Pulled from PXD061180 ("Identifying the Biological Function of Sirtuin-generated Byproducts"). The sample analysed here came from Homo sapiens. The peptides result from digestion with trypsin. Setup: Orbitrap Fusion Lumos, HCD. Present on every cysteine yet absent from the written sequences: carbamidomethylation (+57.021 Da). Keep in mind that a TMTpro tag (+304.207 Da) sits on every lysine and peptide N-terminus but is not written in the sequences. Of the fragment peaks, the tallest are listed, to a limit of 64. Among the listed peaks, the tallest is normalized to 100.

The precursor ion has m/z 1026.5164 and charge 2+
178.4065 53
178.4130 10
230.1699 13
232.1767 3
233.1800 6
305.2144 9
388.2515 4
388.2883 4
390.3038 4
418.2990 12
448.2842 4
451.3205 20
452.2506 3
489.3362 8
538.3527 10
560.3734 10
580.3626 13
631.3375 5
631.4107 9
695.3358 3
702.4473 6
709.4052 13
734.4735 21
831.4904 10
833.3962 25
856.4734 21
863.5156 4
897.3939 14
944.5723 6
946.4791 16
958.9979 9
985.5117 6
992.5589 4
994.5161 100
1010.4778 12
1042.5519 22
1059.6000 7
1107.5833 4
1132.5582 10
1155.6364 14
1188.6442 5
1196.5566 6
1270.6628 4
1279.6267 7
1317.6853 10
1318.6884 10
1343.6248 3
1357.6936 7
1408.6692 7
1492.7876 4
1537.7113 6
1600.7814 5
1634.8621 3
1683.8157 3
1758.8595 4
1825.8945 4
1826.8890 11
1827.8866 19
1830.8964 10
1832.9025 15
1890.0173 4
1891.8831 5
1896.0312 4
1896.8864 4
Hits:
1. M[+15.9949]NESDIWFEEK: very high
Theoretical neutral mass: 2051.0167 Da; Source protein: Sorting nexin-1 (SNX1, Q13596); Position in protein: 302-312; Organism: Homo sapiens
Peak assignments: {"cleaved tag": 305.2144, "y1": 451.3205, "b1": 452.2506, "y2": 580.3626, "b3-CH4SO": 631.3375, "b3": 695.3358, "y3": 709.4052, "b5-CH4SO": 833.3962, "y4": 856.4734, "b5": 897.3939, "b6-CH4SO": 946.4791, "p-CH4SO 2+": 994.5161, "b6": 1010.4778, "y5": 1042.5519, "b7-CH4SO": 1132.5582, "y6": 1155.6364, "b7": 1196.5566, "y7": 1270.6628, "b8-CH4SO": 1279.6267, "b8": 1343.6248, "y8": 1357.6936, "b9-CH4SO": 1408.6692, "b10-CH4SO": 1537.7113, "y10": 1600.7814}